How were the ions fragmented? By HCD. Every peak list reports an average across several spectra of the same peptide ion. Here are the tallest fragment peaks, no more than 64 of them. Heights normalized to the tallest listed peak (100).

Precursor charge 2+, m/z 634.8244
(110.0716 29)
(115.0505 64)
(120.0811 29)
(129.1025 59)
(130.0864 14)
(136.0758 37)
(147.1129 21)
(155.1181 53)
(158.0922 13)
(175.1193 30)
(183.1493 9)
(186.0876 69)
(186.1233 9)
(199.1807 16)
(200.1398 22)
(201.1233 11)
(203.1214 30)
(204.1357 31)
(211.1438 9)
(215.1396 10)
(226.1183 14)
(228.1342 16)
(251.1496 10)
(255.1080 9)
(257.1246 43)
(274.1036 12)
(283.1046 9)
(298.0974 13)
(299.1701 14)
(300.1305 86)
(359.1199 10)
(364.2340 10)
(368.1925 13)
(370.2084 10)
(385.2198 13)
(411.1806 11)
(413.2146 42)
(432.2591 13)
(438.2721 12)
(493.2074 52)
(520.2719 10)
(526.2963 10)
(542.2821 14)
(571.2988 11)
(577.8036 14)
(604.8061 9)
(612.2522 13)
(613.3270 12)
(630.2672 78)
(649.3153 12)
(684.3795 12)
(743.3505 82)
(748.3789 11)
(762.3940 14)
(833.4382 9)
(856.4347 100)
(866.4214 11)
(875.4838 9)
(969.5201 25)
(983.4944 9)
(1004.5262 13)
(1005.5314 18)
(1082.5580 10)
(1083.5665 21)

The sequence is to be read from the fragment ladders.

The precursor appears at m/z 634.8244 with charge 2+; its neutral mass is 1267.634 Da.

y-ion series, C-terminus onward, starting at 19.018 (water plus a proton):
y1 147.1129: +128.0951 = K
y2 204.1357: +57.0228 = G
y4 493.2074: +289.0717 = a gap that could be C + W
y5 630.2672: +137.0598 = H
y6 743.3505: +113.0833 = L/I
y7 856.4347: +113.0842 = L/I
y8 969.5201: +113.0854 = L/I
y9 1083.5665: +114.0464 = N
MH+ minus the last y ion: 185.08 = a gap that could be A + N, or G + Q

From the N-terminus, the b series, with one proton (1.007) as its origin:
b(n) 115.0505: +114.0432 = a gap consistent with N, or G + G
b(n) 186.0876: +71.0371 = A
b(n) 300.1305: +114.0429 = N
b(n) 413.2146: +113.0841 = L/I
b(n) 526.2963: +113.0817 = L/I

The steps fix {114.0432}ANLLLH{289.0717}GK, where a mass stands for residues that they leave open. L = Leu or Ile.

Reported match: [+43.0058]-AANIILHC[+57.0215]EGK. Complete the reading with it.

- [+43.0058]-A: calculated 114.043, observed 114.0432
- C[+57.0215]E: calculated 289.073, observed 289.0717
Peptide mass: 1267.634 Da (calculated).

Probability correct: 99%
Peak assignments:
- Imm-H, 110.0716
- b1, 115.0505
- y1-18, 129.1025
- y1-17, 130.0864
- y1, 147.1129
- a2, 158.0922
- b2, 186.0876
- y2-18, 186.1233
- int NI-28, 200.1398
- y2, 204.1357
- int NI, 228.1342
- int LH, 251.1496
- b3-17, 283.1046
- int HC[+57.0215], 298.0974
- int ANI, 299.1701
- b3, 300.1305
- int ILH, 364.2340
- a4, 385.2198
- int LHC[+57.0215], 411.1806
- b4, 413.2146
- y4, 493.2074
- b5, 526.2963
- y9^2, 542.2821
- y10^2, 577.8036
- y5-18, 612.2522
- y5, 630.2672
- y6, 743.3505
- y7, 856.4347
- y8, 969.5201
- y9, 1083.5665